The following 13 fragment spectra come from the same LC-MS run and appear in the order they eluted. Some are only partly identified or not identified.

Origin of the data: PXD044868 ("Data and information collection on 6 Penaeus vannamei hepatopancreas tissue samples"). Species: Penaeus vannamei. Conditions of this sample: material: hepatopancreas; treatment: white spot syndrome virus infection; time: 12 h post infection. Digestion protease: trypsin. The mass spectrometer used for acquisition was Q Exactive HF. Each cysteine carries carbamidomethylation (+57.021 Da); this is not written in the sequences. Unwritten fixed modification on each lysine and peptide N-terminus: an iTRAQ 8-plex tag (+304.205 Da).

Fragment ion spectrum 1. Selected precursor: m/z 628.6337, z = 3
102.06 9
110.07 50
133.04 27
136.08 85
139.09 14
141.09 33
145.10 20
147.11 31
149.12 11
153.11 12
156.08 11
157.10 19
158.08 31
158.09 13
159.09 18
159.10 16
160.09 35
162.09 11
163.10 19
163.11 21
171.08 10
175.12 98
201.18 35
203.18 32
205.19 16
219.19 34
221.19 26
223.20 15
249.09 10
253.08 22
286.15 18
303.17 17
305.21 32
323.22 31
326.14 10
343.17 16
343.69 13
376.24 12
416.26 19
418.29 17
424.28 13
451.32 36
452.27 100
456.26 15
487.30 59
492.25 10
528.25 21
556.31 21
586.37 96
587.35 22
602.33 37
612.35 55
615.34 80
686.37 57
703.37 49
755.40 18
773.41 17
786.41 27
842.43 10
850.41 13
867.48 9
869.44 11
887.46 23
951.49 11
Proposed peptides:
1. FYASCTM(+15.99)TDALQR	firm, 99%
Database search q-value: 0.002
Ions assigned: 133.04 is immonium C(cam), 136.08 is immonium Y, 158.09 is y1-NH3, 175.12 is y1, 286.15 is y2-NH3, 303.17 is y2, 416.26 is y3, 424.28 is a1, 452.27 is b1, 487.30 is y4, 587.35 is a2, 602.33 is y5, 615.34 is b2, 686.37 is b3, 703.37 is y6, 755.40 is b4-H2O, 773.41 is b4, 786.41 is y7-CH4SO, 850.41 is y7, 887.46 is y8-CH4SO

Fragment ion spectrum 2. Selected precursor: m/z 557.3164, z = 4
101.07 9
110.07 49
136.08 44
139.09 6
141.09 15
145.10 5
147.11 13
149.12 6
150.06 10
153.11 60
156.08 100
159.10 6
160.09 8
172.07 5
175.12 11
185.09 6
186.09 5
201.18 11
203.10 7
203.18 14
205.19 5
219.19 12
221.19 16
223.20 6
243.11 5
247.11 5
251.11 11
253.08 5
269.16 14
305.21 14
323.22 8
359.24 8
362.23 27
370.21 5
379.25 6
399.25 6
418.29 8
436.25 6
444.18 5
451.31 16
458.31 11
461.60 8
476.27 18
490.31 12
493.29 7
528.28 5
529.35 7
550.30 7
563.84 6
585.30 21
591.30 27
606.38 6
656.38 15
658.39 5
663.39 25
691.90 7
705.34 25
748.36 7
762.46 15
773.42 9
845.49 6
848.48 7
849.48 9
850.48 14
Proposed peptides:
1. KNQFANAADEAVAIR	good, 90%
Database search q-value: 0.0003
Ions assigned: 101.07 is immonium Q, 175.12 is y1, 359.24 is y3, 458.31 is y4, 490.31 is b3^2, 529.35 is y5, 563.84 is b4^2, 656.38 is b6^2, 658.39 is y6, 691.90 is b7^2, 773.42 is y7

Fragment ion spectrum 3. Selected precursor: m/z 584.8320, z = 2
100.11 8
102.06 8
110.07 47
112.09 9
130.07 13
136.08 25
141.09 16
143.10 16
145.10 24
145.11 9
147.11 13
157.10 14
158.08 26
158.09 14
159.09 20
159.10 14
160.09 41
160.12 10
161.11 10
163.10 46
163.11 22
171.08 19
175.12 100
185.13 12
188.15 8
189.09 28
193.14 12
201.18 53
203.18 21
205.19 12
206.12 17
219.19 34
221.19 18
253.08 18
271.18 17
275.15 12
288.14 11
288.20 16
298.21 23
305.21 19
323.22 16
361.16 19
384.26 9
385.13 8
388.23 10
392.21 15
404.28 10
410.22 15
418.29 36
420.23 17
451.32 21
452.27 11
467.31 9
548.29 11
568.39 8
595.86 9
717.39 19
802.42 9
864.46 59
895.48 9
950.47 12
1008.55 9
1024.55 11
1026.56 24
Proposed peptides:
1. FSLENVR	good, 90%
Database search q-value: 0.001
Ions assigned: 102.06 is immonium E, 112.09 is immonium R-NH3, 158.09 is y1-NH3, 175.12 is y1, 388.23 is y3, 717.39 is y6, 895.48 is b5

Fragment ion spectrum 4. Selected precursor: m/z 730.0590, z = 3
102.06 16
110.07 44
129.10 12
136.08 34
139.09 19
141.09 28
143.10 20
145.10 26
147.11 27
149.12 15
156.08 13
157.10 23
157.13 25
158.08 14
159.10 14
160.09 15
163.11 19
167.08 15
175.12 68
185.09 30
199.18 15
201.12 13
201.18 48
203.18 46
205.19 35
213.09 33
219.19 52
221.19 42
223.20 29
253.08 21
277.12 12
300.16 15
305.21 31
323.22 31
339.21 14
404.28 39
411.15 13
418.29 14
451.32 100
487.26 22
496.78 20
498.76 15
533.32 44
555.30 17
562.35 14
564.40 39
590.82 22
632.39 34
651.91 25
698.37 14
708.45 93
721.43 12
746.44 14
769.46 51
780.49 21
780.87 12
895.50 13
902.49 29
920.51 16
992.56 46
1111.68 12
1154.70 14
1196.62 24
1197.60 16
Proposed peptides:
1. VEVNSSFEPDSELK	firm, 99%
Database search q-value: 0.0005
Ions assigned: 102.06 is immonium E, 404.28 is b1, 451.32 is y1, 496.78 is y6^2, 533.32 is b2, 564.40 is y2, 632.39 is b3, 746.44 is b4, 780.49 is y4, 895.50 is y5, 902.49 is b6-H2O, 920.51 is b6, 992.56 is y6, 1196.62 is b8

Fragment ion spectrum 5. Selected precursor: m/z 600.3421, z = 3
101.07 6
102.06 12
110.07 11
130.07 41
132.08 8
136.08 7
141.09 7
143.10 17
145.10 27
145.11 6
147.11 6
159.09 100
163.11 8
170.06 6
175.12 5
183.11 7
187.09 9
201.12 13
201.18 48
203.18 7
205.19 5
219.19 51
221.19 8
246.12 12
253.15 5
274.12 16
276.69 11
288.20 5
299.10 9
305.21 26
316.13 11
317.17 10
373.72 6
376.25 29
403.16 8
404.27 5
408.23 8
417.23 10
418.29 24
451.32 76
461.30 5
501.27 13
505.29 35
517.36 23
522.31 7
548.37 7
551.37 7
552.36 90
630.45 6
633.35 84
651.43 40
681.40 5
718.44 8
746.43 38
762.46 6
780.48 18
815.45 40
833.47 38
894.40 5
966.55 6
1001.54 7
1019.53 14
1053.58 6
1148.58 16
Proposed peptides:
1. AEQISWEVTK	firm, 99%
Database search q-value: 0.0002
Ions assigned: 101.07 is immonium Q, 102.06 is immonium E, 159.09 is immonium W, 183.11 is internal IS-H2O, 201.12 is internal IS, 246.12 is internal SW-CO, 274.12 is internal SW, 276.69 is y2^2, 305.21 is cleaved tag, 316.13 is internal WE, 376.25 is b1, 403.16 is internal SWE, 451.32 is y1, 505.29 is b2, 552.36 is y2, 633.35 is b3, 651.43 is y3, 746.43 is b4, 762.46 is y4-H2O, 780.48 is y4, 815.45 is b5-H2O, 833.47 is b5, 966.55 is y5, 1001.54 is b6-H2O, 1019.53 is b6, 1053.58 is y6, 1148.58 is b7

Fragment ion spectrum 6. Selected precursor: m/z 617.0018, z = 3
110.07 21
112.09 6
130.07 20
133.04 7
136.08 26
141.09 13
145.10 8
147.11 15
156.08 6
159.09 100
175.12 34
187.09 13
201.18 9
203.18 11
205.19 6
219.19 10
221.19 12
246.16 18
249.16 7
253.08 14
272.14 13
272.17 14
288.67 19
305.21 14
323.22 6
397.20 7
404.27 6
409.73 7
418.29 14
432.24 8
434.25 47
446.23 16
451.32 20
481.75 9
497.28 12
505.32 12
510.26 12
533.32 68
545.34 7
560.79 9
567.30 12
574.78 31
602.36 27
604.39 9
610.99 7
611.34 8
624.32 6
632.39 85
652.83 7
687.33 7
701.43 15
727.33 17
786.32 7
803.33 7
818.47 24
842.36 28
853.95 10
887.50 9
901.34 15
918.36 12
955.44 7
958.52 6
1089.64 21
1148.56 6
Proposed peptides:
1. RDWEAGEVGSLIGR	firm, 99%
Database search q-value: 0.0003
Ions assigned: 112.09 is immonium R-NH3, 159.09 is immonium W, 175.12 is y1, 288.67 is b2^2, 446.23 is b4^2, 481.75 is b5^2, 510.26 is b6^2, 545.34 is y5, 574.78 is b7^2, 602.36 is y6, 610.99 is precursor-H2O^3, 624.32 is b8^2, 652.83 is b9^2, 687.33 is b10-H2O^2, 701.43 is y7, 887.50 is y9, 958.52 is y10, 1148.56 is b7

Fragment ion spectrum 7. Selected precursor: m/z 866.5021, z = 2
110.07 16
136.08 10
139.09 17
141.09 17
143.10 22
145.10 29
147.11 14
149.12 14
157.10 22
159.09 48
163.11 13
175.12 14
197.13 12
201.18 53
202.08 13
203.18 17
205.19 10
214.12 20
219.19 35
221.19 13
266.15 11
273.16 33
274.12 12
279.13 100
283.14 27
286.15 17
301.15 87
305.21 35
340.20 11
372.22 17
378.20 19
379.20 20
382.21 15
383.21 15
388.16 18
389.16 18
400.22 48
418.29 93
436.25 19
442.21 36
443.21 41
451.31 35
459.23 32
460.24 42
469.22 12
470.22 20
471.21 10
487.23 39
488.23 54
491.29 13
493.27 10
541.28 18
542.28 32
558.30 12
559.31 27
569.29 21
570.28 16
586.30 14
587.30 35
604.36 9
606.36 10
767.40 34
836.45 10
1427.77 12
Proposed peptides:
1. MGLTEFQAVK	good, 90%
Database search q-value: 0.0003
Ions assigned: 436.25 is b1, 451.31 is y1, 493.27 is b2, 606.36 is b3, 836.45 is b5

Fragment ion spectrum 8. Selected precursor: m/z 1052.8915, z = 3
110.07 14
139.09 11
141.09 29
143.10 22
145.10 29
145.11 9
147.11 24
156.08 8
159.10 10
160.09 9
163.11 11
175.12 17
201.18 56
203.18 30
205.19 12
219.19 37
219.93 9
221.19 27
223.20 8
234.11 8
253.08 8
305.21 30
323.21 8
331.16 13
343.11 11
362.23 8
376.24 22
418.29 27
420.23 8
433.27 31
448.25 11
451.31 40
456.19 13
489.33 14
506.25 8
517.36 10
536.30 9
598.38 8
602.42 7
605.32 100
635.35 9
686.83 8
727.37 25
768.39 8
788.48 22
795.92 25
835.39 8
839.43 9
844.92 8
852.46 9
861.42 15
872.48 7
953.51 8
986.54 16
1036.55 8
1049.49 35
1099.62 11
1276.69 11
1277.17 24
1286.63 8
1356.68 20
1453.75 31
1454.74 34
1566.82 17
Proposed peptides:
1. QGDPHGKFDLPPGVLEHFETATR	good, 90%
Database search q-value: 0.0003
Ions assigned: 110.07 is immonium H, 175.12 is y1, 433.27 is b1, 448.25 is y4, 605.32 is b3, 727.37 is y13^2, 795.92 is b9^2, 839.43 is b5, 852.46 is b10^2, 861.42 is y7, 986.54 is internal PHGKFD, 1276.69 is y20^2, 1356.68 is y12, 1453.75 is y13, 1454.74 is y13 isotope, 1566.82 is y14

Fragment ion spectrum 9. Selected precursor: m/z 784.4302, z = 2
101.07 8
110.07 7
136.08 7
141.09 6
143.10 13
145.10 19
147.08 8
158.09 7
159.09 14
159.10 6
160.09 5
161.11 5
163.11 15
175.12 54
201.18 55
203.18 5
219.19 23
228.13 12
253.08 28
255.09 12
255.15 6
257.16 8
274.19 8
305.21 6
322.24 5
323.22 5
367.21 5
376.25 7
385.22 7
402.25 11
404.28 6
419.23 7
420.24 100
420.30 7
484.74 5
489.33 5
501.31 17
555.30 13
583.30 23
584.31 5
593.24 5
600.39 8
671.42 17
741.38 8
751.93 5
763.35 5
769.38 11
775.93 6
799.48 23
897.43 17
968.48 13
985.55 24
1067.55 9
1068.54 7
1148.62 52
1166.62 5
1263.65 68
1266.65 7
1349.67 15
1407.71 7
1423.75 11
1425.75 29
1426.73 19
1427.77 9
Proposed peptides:
1. DYWQAVVQVR	firm, 99%
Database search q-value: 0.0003
Ions assigned: 101.07 is immonium Q, 136.08 is immonium Y, 158.09 is y1-NH3, 159.09 is immonium W, 175.12 is y1, 228.13 is internal VQ, 257.16 is y2-NH3, 274.19 is y2, 305.21 is cleaved tag, 385.22 is y3-NH3, 402.25 is y3, 420.24 is b1, 501.31 is y4, 555.30 is a2, 583.30 is b2, 600.39 is y5, 671.42 is y6, 741.38 is a3, 769.38 is b3, 799.48 is y7, 897.43 is b4, 968.48 is b5, 985.55 is y8, 1067.55 is b6, 1148.62 is y9, 1166.62 is b7

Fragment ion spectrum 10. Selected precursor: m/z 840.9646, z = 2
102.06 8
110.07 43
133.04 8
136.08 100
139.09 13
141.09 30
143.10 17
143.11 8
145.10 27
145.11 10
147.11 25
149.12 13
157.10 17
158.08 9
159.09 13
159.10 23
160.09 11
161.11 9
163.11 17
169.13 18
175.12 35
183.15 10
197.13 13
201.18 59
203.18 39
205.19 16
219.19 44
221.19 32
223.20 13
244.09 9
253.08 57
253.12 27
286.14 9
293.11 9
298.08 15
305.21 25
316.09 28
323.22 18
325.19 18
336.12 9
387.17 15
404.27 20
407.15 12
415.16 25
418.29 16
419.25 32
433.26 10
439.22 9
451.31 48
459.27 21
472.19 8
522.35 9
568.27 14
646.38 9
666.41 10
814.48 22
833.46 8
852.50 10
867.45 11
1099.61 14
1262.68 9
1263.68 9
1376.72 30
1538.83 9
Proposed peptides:
1. NYGLDLLEGQVR	good, 90%
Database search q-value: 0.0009
Ions assigned: 102.06 is immonium E, 136.08 is immonium Y, 175.12 is y1, 419.25 is b1, 459.27 is y4, 814.48 is y7, 867.45 is b5, 1099.61 is y10, 1262.68 is y11, 1263.68 is y11 isotope

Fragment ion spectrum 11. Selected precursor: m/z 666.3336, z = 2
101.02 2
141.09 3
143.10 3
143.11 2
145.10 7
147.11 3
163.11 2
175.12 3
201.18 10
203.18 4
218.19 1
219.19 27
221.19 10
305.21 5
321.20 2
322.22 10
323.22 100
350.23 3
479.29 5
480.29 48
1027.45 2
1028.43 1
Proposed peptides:
1. GEFMAMWR	tentative, 60%
2. something unlisted	tentative, 40%
Ions assigned: 175.12 is y1

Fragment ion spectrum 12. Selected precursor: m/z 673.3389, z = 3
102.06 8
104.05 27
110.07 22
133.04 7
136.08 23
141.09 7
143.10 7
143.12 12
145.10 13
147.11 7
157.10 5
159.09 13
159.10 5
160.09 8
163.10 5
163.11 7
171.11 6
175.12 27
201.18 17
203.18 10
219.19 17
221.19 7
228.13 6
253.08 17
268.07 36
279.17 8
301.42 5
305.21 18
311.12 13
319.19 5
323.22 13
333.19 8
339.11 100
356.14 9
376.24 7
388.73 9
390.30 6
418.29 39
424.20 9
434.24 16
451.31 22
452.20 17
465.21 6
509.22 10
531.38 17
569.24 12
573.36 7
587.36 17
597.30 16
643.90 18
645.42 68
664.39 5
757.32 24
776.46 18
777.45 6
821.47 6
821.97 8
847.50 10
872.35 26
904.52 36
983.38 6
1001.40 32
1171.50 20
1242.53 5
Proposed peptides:
1. LLNMAGIEDCYTSAR	firm, 99%
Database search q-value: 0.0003
Ions assigned: 102.06 is immonium E, 104.05 is immonium M, 133.04 is immonium C(cam), 136.08 is immonium Y, 143.12 is internal GI-CO, 171.11 is internal GI, 175.12 is y1, 228.13 is internal LN, 333.19 is y3, 390.30 is a1, 418.29 is b1, 434.24 is y4, 531.38 is b2, 597.30 is y5, 645.42 is b3, 757.32 is y6, 776.46 is b4, 847.50 is b5, 872.35 is y7, 904.52 is b6, 983.38 is y8-H2O, 1001.40 is y8, 1171.50 is y10, 1242.53 is y11

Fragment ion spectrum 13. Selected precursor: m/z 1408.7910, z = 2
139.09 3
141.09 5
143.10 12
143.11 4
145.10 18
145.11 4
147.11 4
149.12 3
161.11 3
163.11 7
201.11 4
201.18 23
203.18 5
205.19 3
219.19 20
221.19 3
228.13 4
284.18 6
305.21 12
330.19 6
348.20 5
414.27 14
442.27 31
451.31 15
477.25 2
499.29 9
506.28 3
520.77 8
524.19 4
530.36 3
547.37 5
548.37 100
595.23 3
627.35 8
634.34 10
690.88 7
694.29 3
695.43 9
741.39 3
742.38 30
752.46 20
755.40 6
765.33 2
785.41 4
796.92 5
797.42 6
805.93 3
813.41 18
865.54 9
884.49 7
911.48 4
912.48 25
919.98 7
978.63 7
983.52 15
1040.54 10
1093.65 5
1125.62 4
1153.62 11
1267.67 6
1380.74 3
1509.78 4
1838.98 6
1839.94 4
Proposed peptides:
1. HGQDAVAGINLETIDILGFPK	firm, 99%
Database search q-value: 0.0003
Ions assigned: 228.13 is internal IN, 305.21 is cleaved tag, 414.27 is a1, 442.27 is b1, 451.31 is y1, 499.29 is b2, 530.36 is y2-H2O, 548.37 is y2, 627.35 is b3, 634.34 is b10^2, 690.88 is b11^2, 695.43 is y3, 742.38 is b4, 752.46 is y4, 755.40 is b12^2, 785.41 is a5, 796.92 is b13-H2O^2, 797.42 is b13-NH3^2, 805.93 is b13^2, 813.41 is b5, 865.54 is y5, 884.49 is a6, 912.48 is b6, 919.98 is b15^2, 978.63 is y6, 983.52 is b7, 1040.54 is b8, 1093.65 is y7, 1125.62 is a9, 1153.62 is b9, 1267.67 is b10, 1380.74 is b11, 1509.78 is b12